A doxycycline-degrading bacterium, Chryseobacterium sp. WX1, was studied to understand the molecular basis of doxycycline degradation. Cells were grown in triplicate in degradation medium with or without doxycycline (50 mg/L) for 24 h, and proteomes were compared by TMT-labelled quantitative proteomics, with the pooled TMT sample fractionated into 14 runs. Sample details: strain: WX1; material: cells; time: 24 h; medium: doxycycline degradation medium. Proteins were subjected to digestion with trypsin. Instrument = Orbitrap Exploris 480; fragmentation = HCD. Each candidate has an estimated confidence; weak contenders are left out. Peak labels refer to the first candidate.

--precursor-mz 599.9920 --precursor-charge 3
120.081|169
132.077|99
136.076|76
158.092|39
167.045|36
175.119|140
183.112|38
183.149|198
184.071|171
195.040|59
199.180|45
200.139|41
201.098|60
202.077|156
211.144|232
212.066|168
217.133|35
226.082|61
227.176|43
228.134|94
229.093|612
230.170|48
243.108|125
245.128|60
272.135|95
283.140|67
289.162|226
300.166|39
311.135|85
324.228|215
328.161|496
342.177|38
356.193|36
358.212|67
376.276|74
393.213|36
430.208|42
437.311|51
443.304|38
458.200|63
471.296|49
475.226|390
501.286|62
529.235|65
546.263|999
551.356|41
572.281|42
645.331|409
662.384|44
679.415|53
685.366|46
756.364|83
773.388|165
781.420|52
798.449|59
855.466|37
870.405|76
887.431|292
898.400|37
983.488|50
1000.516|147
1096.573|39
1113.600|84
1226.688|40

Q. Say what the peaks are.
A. y_1 (175.12), y_2 (289.16), y_5 (546.26), y_6 (645.33), y_7 (773.39), y_8 (887.43), y_9 (1000.52), y_10 (1113.60), y_11 (1226.69), b_2 (229.09), b_3 (328.16), b_4 (475.23), b_5 (572.28), b_6 (685.37), b_7 (798.45), y_1-NH3 (158.09), y_2-NH3 (272.14), y_5-NH3 (529.24), y_7-NH3 (756.36), y_8-NH3 (870.41), y_9-NH3 (983.49), y_10-NH3 (1096.57), b_2-NH3 (212.07), b_3-NH3 (311.14), b_4-NH3 (458.20), b_7-NH3 (781.42), a_2 (201.10), a_3 (300.17), PL-CO internal (183.15), LL-CO internal (199.18), LN-CO internal (200.14), PL internal (211.14), FP-CO internal (217.13), LL internal (227.18), LN internal (228.13), NQ internal (243.11), FP internal (245.13), PLL internal (324.23), NQV internal (342.18), LNQ internal (356.19), FPL internal (358.21), PLLL internal (437.31), FPLL internal (471.30), PLLLN internal (551.36), PLLLNQ internal (679.42), immonium F (120.08)

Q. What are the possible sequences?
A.
1) NNVFPLLLNQVAGENR [0.99]

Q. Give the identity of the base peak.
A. m/z: 546.263 | Ion: y_5 | Description: the last 5 residues (AGENR), charge 1+

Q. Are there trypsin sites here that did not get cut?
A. The peptide contains none.